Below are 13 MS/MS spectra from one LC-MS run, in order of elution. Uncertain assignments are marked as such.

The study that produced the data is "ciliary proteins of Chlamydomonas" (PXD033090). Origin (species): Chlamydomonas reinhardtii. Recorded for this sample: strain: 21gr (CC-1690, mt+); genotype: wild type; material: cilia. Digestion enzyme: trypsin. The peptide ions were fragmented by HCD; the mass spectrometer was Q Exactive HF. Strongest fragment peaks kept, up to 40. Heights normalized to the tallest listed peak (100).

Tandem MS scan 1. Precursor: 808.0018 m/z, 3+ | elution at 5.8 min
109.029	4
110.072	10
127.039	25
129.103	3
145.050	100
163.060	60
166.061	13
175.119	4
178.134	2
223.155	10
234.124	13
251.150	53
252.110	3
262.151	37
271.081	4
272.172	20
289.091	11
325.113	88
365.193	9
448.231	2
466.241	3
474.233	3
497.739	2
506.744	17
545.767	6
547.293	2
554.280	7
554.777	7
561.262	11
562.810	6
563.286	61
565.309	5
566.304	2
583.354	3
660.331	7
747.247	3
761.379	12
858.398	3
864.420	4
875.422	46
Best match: none found
Measured neutral mass: 2420.984 Da

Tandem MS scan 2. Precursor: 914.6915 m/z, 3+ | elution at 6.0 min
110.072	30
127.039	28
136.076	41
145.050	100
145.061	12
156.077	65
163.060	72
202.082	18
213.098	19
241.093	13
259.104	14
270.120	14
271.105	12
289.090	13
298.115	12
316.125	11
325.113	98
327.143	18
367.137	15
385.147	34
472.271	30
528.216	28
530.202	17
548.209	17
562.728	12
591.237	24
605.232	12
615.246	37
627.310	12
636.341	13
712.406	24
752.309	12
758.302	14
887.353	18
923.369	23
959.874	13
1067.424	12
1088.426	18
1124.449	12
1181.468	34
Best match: none found
Measured neutral mass: 2741.053 Da

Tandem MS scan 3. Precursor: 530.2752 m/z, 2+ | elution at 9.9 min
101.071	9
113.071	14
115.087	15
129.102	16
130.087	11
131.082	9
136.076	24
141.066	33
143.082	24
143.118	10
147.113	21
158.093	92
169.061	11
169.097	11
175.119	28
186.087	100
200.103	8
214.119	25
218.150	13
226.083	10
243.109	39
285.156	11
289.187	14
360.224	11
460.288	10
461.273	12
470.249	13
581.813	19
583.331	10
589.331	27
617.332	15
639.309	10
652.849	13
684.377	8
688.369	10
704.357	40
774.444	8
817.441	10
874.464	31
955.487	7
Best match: no confident match
Measured neutral mass: 1058.536 Da

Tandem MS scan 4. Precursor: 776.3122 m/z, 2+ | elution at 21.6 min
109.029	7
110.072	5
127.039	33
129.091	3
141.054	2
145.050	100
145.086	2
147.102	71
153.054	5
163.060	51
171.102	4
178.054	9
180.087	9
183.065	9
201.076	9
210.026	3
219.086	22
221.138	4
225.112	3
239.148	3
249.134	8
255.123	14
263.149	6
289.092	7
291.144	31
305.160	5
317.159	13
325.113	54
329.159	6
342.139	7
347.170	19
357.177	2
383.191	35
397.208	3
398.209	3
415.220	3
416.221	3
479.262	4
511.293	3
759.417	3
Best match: not identified
Measured neutral mass: 1550.610 Da

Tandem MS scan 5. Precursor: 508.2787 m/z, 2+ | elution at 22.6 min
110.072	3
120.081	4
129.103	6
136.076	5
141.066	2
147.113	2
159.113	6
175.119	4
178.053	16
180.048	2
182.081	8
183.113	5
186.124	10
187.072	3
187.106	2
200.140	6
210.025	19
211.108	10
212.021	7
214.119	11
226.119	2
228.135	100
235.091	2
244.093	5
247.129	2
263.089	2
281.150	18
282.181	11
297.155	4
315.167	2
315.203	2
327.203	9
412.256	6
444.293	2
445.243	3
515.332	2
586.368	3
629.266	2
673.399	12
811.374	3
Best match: ADGVSAAVVAR
Confidence: 0.90
Molecular formula: C42H74N14O15 | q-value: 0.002 | Measured neutral mass: 1014.543 Da
Marked peaks: 175.119 y1 | 187.072 b2 | 244.093 b3 | 444.293 y4 | 515.332 y5 | 586.368 y6 | 673.399 y7

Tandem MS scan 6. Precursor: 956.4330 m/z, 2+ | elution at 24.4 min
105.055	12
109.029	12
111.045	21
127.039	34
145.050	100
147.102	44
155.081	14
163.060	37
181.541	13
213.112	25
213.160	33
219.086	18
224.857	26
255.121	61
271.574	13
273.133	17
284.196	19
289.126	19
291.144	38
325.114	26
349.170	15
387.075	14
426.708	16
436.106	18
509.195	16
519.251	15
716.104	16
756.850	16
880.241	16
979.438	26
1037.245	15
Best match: unassigned
Measured neutral mass: 1910.851 Da

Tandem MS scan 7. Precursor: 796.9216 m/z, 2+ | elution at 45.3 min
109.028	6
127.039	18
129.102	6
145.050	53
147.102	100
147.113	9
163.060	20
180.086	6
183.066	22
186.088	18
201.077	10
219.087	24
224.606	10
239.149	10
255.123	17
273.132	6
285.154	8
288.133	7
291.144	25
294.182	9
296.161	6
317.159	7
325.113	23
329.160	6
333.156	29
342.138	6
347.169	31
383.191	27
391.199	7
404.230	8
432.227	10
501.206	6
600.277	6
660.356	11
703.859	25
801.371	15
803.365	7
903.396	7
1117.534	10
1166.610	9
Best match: no reliable match
Measured neutral mass: 1591.829 Da

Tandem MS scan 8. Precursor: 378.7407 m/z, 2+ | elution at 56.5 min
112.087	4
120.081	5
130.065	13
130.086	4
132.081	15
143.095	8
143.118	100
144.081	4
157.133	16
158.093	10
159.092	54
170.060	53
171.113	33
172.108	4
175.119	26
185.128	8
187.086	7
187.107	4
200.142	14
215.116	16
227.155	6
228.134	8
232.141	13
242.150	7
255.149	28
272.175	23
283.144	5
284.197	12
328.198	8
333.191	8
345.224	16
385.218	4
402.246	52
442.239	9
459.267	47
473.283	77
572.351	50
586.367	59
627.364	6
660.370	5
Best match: GILAGLGR
Confidence: 0.95
Molecular formula: C33H61N11O9 | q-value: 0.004 | Measured neutral mass: 755.467 Da
Marked peaks: 112.087 imm R-NH3 | 143.118 a2 | 157.133 int(LA-CO) | 158.093 y1-NH3 | 171.113 b2 | 175.119 y1 | 185.128 int(LA) | 215.116 y2-NH3 | 228.134 int(GLG) | 232.141 y2 | 242.150 int(LAG) | 284.197 b3 | 328.198 y3-NH3 | 345.224 y3 | 385.218 y4-NH3 | 402.246 y4 | 473.283 y5 | 586.367 y6

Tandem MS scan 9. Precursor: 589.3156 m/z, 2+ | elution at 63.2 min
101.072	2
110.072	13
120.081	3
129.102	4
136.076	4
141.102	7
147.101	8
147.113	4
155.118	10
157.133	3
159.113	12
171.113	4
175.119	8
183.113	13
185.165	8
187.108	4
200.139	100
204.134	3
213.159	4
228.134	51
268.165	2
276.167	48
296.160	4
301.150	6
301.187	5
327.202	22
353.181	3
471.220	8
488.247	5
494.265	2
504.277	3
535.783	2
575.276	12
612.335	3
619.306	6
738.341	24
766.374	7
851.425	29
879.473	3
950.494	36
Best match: none found
Measured neutral mass: 1176.617 Da

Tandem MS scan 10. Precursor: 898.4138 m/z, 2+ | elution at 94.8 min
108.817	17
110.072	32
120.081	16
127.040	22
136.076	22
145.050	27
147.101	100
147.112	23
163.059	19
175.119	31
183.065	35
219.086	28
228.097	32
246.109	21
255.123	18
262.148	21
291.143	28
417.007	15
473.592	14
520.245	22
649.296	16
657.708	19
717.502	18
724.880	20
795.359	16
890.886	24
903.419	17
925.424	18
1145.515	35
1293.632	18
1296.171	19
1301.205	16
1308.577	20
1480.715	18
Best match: SASLEYGYEYLGNSSR
Confidence: 0.90
Molecular formula: C78H114N20O29 | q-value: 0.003 | Measured neutral mass: 1794.813 Da
Marked peaks: 136.076 imm Y | 175.119 y1 | 228.097 b3-H2O | 246.109 b3 | 262.148 y2 | 520.245 y5 | 925.424 y8 | 1145.515 y10 | 1308.577 y11

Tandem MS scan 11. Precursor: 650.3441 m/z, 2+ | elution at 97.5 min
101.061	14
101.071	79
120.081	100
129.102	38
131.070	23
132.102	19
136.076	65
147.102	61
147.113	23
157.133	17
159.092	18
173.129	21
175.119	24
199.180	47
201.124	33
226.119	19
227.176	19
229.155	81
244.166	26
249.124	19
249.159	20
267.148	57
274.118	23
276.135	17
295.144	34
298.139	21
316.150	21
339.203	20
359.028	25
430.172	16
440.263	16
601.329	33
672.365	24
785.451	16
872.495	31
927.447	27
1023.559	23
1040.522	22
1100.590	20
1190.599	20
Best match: unknown
Measured neutral mass: 1298.674 Da

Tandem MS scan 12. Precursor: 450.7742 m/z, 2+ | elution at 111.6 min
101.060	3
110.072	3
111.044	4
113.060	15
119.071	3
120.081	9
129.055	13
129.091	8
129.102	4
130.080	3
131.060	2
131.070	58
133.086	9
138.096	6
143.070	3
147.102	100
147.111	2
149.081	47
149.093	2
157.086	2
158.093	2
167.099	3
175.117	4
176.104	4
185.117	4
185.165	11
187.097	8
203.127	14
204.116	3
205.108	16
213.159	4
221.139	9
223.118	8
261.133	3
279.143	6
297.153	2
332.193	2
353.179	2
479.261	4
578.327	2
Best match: no peptide assigned
Measured neutral mass: 899.534 Da

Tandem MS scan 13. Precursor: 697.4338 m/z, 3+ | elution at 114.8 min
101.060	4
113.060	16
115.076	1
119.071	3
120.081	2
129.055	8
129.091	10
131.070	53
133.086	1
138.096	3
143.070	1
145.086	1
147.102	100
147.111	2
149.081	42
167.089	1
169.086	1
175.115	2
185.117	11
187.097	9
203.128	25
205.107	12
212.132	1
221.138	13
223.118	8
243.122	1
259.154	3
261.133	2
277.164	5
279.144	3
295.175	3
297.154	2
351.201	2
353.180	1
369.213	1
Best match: unassigned
Measured neutral mass: 2089.280 Da